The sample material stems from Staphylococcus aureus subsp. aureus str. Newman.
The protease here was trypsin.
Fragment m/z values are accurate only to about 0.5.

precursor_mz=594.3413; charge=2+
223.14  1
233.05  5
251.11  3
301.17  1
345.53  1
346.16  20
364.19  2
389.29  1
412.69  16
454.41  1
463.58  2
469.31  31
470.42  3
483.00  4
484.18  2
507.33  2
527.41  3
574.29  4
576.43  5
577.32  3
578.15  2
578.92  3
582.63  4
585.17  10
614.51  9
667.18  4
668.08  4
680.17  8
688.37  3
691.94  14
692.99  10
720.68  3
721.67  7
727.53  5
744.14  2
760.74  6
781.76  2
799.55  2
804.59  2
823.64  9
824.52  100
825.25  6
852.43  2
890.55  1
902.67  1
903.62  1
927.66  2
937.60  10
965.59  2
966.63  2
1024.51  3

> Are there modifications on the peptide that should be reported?
Yes, list a heavy SILAC label on K11.

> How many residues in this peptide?
A total of 11 residues.

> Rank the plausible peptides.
{"YSLPISSITAK[+8.0142]": "high, 99%"}

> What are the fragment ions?
223.14 [a2] | 233.05 [b2-H2O] | 251.11 [b2] | 346.16 [b3-H2O] | 412.69 [y8²⁺] | 469.31 [y9²⁺] | 527.41 [y5] | 574.29 [b5] | 585.17 [parent-H2O²⁺] | 614.51 [y6] | 727.53 [y7] | 824.52 [y8] | 937.60 [y9] | 1024.51 [y10]

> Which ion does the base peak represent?
What appears at m/z 824.52 is y8, namely the last 8 residues (PISSITAK), charge 1+.

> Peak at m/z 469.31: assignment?
Peak m/z 469.31 -> y9²⁺: the last 9 residues (LPISSITAK), charge 2+.

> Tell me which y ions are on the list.
y5, y6, y7, y8, y9 and y10.

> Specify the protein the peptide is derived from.
ABC transporter, substrate-binding protein (NWMN_0173, A0A0H3KDN6), residues 119 to 129.